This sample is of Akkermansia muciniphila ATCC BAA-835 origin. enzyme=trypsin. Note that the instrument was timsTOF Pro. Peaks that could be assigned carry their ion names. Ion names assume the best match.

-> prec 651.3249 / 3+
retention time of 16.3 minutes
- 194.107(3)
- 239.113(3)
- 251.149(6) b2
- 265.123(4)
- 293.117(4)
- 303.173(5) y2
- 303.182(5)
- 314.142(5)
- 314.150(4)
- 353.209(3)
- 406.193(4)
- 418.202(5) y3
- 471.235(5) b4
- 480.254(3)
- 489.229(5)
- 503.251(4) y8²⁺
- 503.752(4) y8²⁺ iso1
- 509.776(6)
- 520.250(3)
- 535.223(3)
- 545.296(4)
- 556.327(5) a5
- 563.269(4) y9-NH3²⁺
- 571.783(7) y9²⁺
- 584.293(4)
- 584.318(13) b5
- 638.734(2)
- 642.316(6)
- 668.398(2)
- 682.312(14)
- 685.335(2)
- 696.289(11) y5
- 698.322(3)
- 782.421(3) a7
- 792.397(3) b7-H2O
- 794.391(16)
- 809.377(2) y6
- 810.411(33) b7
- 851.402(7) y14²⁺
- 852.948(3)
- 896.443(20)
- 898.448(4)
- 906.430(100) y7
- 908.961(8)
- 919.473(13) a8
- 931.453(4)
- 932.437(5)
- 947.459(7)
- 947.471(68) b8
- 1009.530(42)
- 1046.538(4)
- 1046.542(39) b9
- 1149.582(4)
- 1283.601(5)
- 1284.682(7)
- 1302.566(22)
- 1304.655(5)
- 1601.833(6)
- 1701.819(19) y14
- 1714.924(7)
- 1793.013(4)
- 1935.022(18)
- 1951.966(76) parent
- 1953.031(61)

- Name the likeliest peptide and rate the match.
  HLGYLPEHVPLYDDQR
Confidence in the match: high
Probably co-isolated: YELTLYQDTR (2+), giving 406.193 -> b3, 682.312 -> y5, 896.443 -> y7, 1009.530 -> y8